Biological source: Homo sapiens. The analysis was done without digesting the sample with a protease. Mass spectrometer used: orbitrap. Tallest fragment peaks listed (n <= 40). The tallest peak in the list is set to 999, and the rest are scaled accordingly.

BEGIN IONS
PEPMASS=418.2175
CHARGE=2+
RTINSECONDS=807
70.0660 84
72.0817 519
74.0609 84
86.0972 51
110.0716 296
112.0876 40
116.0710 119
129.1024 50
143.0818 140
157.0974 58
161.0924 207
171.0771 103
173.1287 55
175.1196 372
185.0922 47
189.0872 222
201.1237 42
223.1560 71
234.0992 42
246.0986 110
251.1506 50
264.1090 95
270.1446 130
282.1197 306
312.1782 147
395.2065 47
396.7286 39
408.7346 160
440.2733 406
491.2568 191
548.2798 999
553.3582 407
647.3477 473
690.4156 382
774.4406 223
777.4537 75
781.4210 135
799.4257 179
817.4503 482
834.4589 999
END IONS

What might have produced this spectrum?
STVGGGTTR
Confidence in the match: 0.99

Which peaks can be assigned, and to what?
72.0817 → imm(V)
74.0609 → imm(T)
112.0876 → imm(R-NH3)
161.0924 → a2
171.0771 → b2-H2O
175.1196 → y1
189.0872 → b2
270.1446 → b3-H2O
491.2568 → y5
548.2798 → y6
647.3477 → y7

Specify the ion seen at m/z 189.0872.
That's b2 at m/z 189.0872, in other words the first 2 residues (ST), charge 1+.

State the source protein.
Collagen alpha-1(XIV) chain (COL14A1, Q05707), residues 963 to 971.

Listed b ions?
b2.

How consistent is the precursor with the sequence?
The m/z calculates to 418.2170, so the error is +1.1 ppm.